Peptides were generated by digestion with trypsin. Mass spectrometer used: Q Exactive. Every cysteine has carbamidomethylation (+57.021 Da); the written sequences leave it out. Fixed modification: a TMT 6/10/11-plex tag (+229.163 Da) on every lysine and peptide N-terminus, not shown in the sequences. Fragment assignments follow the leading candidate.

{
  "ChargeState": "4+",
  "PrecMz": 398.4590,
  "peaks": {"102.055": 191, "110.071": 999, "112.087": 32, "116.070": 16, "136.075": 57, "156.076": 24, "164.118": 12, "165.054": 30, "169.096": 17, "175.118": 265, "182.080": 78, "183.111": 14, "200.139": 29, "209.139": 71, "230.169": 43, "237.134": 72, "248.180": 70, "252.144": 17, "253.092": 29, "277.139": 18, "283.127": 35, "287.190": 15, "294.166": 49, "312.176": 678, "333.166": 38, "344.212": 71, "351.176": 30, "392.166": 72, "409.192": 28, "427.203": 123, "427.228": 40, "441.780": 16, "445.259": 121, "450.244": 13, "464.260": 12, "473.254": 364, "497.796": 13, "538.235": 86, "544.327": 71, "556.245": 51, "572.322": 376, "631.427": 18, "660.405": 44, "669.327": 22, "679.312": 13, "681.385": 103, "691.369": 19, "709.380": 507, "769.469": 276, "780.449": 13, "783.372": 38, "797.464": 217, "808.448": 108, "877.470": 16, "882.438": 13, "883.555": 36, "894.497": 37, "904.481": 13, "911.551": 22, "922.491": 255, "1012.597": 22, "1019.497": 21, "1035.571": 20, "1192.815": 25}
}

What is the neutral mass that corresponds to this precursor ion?
The m/z less the proton mass (1.00728), all multiplied by 4, is 1589.807 Da.

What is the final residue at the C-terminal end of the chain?
R (arginine).

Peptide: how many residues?
12 residues.

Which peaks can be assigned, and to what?
175.118 y(1)+ | 312.176 y(2)+ | 427.203 y(3)+ | 556.245 y(4)+ | 669.327 y(5)+ | 783.372 y(6)+ | 882.438 y(7)+ | 1019.497 y(8)+ | 287.190 b(1)+ | 344.212 b(2)+ | 473.254 b(3)+ | 572.322 b(4)+ | 709.380 b(5)+ | 808.448 b(6)+ | 922.491 b(7)+ | 1035.571 b(8)+ | 294.166 y(2)-H2O+ | 409.192 y(3)-H2O+ | 538.235 y(4)-H2O+ | 691.369 b(5)-H2O+ | 904.481 b(7)-H2O+ | 445.259 a(3)+ | 544.327 a(4)+ | 681.385 a(5)+ | 780.449 a(6)+ | 894.497 a(7)+ | 209.139 VH-CO internal | 237.134 VH internal | 253.092 DH internal | 351.176 HVN internal | 450.244 VHVN internal | 464.260 HVNL internal | 102.055 Imm-E | 110.071 Imm-H | 112.087 Imm-R-NH3 | 230.169 tag ion

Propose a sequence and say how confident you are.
{"GGEVHVNLEDHR": "99%"}

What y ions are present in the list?
y1, y2, y3, y4, y5, y6, y7 and y8.